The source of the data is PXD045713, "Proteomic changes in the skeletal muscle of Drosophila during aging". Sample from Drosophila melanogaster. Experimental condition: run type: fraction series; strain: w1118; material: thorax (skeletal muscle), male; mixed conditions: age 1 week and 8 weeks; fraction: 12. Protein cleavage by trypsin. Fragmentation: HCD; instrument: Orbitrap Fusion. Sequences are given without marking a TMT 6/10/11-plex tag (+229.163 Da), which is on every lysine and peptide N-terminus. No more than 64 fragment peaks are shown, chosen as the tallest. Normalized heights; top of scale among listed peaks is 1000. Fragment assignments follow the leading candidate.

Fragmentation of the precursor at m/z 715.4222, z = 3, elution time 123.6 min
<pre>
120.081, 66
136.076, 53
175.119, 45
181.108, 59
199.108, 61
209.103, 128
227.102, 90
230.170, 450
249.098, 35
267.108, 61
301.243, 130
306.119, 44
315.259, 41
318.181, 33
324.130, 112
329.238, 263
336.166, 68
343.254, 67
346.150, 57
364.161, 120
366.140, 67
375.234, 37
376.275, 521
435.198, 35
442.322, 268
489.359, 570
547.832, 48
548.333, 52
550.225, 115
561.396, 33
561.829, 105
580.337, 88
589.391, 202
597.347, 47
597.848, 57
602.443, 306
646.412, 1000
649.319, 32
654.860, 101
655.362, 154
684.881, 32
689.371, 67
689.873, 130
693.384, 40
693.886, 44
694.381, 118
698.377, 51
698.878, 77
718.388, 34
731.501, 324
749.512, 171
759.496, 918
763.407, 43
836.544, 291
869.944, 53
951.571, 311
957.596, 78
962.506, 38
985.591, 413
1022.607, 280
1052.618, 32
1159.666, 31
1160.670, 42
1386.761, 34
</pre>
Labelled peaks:
ion	m/z
y1	376.28
y2	489.36
y3	602.44
y4	749.51
y5	836.54
y6	951.57
y7	1022.61
y8	1159.67
y8++	580.34
y10++	693.38
b1	329.24
b2	442.32
b3	589.39
b4	646.41
b5	759.50
b7	985.59
b8++	561.83
b9++	597.35
b10++	654.86
b11++	698.38
y4-H2O	731.50
b11-H2O++	689.37
a1	301.24
a3	561.40
a7	957.60
int HA-CO	181.11
int PE-CO	199.11
int HA	209.10
int PE	227.10
int EH-H2O	249.10
int EH	267.11
int LFG	318.18
int HAD	324.13
int PEH-H2O	346.15
int PEH	364.16
int PEHA	435.20
int PEHAD	550.23
immonium F	120.08
whole tag	230.17
b9++ isotope	597.85
b10++ isotope	655.36
y10++ isotope	693.89
b11++ isotope	698.88
y8 isotope	1160.67
Suggested sequence: VLFGIPEHADSFILK (prob. 0.99)
Modifications: only the fixed ones | Molecular formula: C97[13C]8H164N20[15N]2O25 | Theoretical neutral mass: 2143.2447 Da | Matched intensity: 89% | Bond coverage: 13 of 14 | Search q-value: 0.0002 | From protein: Glucosidase II subunit alpha (GCS2alpha, Q7KMM4) | Protein's organism: Drosophila melanogaster